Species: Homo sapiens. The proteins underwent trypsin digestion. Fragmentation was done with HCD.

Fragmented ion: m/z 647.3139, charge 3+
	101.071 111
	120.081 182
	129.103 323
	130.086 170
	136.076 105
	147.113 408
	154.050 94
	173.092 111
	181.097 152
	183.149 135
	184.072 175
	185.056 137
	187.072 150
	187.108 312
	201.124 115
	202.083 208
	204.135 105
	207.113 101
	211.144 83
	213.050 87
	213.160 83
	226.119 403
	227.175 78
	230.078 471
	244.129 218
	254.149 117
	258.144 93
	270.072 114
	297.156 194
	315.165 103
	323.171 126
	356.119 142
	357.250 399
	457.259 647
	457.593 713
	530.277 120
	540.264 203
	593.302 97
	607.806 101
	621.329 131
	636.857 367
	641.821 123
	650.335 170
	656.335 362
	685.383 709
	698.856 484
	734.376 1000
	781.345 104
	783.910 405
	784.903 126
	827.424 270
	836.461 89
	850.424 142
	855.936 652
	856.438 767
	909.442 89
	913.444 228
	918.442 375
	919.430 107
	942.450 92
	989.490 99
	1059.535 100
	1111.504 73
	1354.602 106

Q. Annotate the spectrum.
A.
mz,ion
734.376,y12(2+)
856.438,y15(2+)+i
855.936,y15(2+)
698.856,y11(2+)
230.078,b2
147.113,y1
783.910,y13(2+)
226.119,int(GSV-H2O)
357.250,y3
129.103,y1-H2O
187.108,int(SV)
827.424,y14(2+)
913.444,y16(2+)
244.129,int(GSV)
202.083,a2
120.081,F immonium
130.086,y1-NH3
356.119,b4-H2O
183.149,int(PL-CO)
270.072,b3-NH3
101.071,Q immonium
136.076,Y immonium
315.165,int(GSVA)
258.144,int(SVA)
213.050,b2-NH3
211.144,int(PL)

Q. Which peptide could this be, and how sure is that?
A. NDGSVAGVRYFQC[Carbamidomethyl]EPLK, probability 0.90

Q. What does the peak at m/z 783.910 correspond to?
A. The signal at m/z 783.910 is annotated y13(2+): the last 13 residues (VAGVRYFQCEPLK), charge 2+.

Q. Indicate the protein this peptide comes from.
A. CAP-Gly domain-containing linker protein 1 (CLIP1, P30622), residues 99 to 115.

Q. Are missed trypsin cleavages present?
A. The count is 1, after R9.